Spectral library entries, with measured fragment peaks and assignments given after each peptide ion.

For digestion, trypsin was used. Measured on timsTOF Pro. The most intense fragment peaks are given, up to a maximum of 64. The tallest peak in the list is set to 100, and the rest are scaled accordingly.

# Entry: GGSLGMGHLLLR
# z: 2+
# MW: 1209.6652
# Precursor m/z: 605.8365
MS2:
202.079:3.0 b3
223.153:3.8
258.140:3.0 int. GSL
262.164:2.9
263.084:3.5
288.200:4.1 y2
308.120:3.4
319.214:2.7
328.165:4.3
353.178:3.3
354.170:3.9 b5-H2O
354.726:4.4 y6^2
362.183:2.6
384.261:3.7 y3-NH3
385.253:2.9
388.214:2.7
390.742:2.8
393.196:2.9
401.279:10.7 y3
447.665:3.0
448.755:15.4 y8^2
468.234:2.7
478.702:3.0
478.894:4.1
485.212:3.3 b6-H2O
495.319:5.0
496.227:9.5
496.795:3.4
502.701:3.8
505.295:10.5 y9^2
506.291:3.0
514.337:3.7
514.358:10.2
514.370:3.2 y4
515.368:14.4
542.225:2.7 b7-H2O
548.823:3.5
552.286:5.9
577.826:3.8
581.836:4.4
589.692:2.8
589.836:3.3
591.227:4.1
595.283:2.7
609.312:10.1
625.337:2.9
651.412:3.0
651.429:3.3 y5
652.418:8.4
662.283:4.1
691.410:3.1 y6-NH3
692.402:5.0
694.375:2.8
697.299:3.7 b8
708.445:58.7 y6
782.388:4.4
810.364:4.8
839.483:17.3 y7
879.474:7.5 y8-NH3
896.504:100.0 y8
900.417:2.9
906.468:4.7
1008.558:3.5
1009.587:12.6 y9
Reliability: almost certain

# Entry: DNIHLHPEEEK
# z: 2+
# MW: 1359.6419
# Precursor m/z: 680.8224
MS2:
276.150:14.5 y2
313.672:6.6
322.119:6.2
343.159:8.3 b3
346.120:15.5
365.185:5.9 int. NIH
375.197:9.1
405.189:8.3 y3
414.706:6.5
452.222:10.8 a4
457.186:12.2
471.678:6.0
471.737:6.8
480.213:49.4 b4
485.181:16.6 int. PEEE
488.275:9.7
489.265:8.0
509.744:20.3 y8^2
510.254:10.3
510.740:7.8
566.288:9.1 y9^2
566.311:7.0
573.292:10.9
593.298:50.5 b5
608.763:12.6
615.278:6.4
617.288:6.9
617.801:6.1
622.238:13.2
625.335:26.8
631.283:100.0 y5
649.785:6.9
650.310:7.1
654.302:6.0
659.298:9.0
663.269:6.0
671.814:17.1 parent-H2O^2
672.313:24.6 parent-NH3^2
702.356:7.6 a6
704.364:8.8
730.355:36.0 b6
738.423:12.6
743.333:6.2
744.360:8.3
750.334:8.1 y6-H2O
751.328:12.3 y6-NH3
768.342:55.9 y6
769.366:9.3
778.313:6.0
856.429:8.1
873.365:10.3
875.472:7.7
881.419:20.6 y7
883.432:15.6
886.477:10.6
958.456:8.9
1013.366:6.5
1018.476:12.7 y8
1018.513:10.6
1020.489:11.5
1085.479:16.1 b9
1086.501:6.1
1144.573:8.3
1215.542:8.1
Reliability: almost certain

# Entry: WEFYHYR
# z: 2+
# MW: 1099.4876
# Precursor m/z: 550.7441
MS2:
225.102:5.6
273.130:9.4
276.164:11.0
284.158:4.6
288.132:7.7 a2
299.101:6.3
301.119:4.9
312.147:5.3
316.124:13.6 b2
325.181:4.7
338.177:17.0 y2
345.164:16.5
380.082:5.9
393.185:8.3 y5^2
405.207:19.9
430.634:5.4
431.178:7.0
437.774:5.4
440.213:4.8
440.686:5.7
447.162:4.7
448.185:6.8
449.198:4.6 y6-NH3^2
454.706:9.3
456.619:5.6
463.193:6.0 b3
464.184:9.3 int. YHY
475.234:27.7 y3
476.701:5.3
521.281:9.0
528.231:11.9
533.722:7.6
535.238:5.3
541.267:5.8
542.229:24.8 parent-NH3^2
542.731:45.1
543.243:7.8
548.274:10.8
628.281:5.0
629.299:6.4
632.237:5.8
638.296:75.5 y4
672.303:7.1
689.329:91.0
690.308:5.1
718.285:19.6
742.343:6.8
748.297:10.0
752.354:5.7
756.303:8.1
768.343:7.9 y5-NH3
769.335:9.8
785.365:100.0 y5
785.765:4.8
788.390:26.2
796.348:7.9
876.955:6.7
892.396:5.2
896.396:5.5 y6-H2O
897.388:11.2 y6-NH3
898.369:6.5
912.385:6.4
914.401:93.4 y6
924.389:7.1
Reliability: almost certain